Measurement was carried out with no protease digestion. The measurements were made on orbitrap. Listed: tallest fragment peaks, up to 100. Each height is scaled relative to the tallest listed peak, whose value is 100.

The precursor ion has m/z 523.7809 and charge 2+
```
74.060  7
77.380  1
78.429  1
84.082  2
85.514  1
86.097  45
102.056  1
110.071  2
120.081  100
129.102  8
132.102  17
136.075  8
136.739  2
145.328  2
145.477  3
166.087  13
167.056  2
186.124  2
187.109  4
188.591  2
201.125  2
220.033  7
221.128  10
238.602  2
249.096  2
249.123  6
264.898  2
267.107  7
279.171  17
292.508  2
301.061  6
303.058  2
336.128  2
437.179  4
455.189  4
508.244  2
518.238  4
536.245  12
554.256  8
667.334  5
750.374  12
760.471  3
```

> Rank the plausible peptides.
EHSTVITFL
Chance of being right: 0.99

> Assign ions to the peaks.
imm(T) (74.060), imm(L/I) (86.097), a1 (102.056), imm(H) (110.071), imm(F) (120.081), y1 (132.102), internal-TV (201.125), internal-TF-CO (221.128), b2-H2O (249.096), internal-TF (249.123), b2 (267.107), y2 (279.171), b3-H2O (336.128), b4-H2O (437.179), b4 (455.189), b5-H2O (536.245), b5 (554.256), b6 (667.334), b7-H2O (750.374)

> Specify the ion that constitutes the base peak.
It is imm(F) at m/z 120.081: the immonium ion of phenylalanine.